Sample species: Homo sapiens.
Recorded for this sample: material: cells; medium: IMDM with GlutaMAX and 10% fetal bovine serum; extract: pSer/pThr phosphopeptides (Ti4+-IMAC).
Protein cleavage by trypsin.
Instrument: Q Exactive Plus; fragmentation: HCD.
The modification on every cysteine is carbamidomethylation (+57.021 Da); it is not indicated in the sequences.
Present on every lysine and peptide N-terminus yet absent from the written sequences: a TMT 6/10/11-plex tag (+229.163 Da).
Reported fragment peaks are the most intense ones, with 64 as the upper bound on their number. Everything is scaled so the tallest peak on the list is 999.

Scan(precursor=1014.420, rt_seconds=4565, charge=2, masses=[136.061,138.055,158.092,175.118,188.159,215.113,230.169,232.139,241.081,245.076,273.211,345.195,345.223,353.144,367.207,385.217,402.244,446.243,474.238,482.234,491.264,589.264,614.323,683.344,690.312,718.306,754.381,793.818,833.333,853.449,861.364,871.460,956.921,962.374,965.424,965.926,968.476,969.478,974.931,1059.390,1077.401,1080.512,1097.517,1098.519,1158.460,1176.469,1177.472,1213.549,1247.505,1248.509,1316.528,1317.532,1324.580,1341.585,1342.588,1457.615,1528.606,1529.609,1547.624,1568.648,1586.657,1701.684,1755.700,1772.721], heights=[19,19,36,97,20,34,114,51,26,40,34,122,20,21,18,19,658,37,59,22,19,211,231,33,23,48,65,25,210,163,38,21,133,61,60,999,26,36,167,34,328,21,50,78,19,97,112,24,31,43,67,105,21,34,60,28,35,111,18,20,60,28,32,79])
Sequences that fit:
  DEDEDEDVAS(+79.97)PDGLGR | 99%
Modifications: phosphorylation on S10 | Intensity explained: 61% | Cleavages seen: 14 of 15 | From protein: Zinc finger and BTB domain-containing protein 7A (ZBTB7A, O95365) | Protein's organism: Homo sapiens | Neutral mass: 2026.825 Da | Stretches of unproven order: P11-D12
Assigned peaks: y4 402.244 | b7 1077.401 | y6 614.323 | b3 589.264 | b5 833.333 | y9-H3PO4 853.449 | b1 345.195 | cleaved tag 230.169 | y11-H2O 1177.472 | b10-H3PO4 isotope 1317.532 | b8 1176.469 | y1 175.118 | b10-H3PO4 1316.528 | y8-H3PO4 754.381 | b6 962.374 | precursor-H3PO4(2+) 965.424 | b2 474.238 | y2 232.139 | y11-H3PO4 1097.517 | b4 718.306 | b9 isotope 1248.509 | ED internal 245.076 | a2 446.243 | y1-NH3 158.092 | b12-H3PO4 1528.606 | b7-H2O 1059.390 | y13-H3PO4 1341.585 | y2-NH3 215.113 | y7-H3PO4 683.344 | b9 1247.505 | y10-H3PO4 968.476 | a4 690.312 | y3 345.223 | b8-H2O 1158.460 | y4-NH3 385.217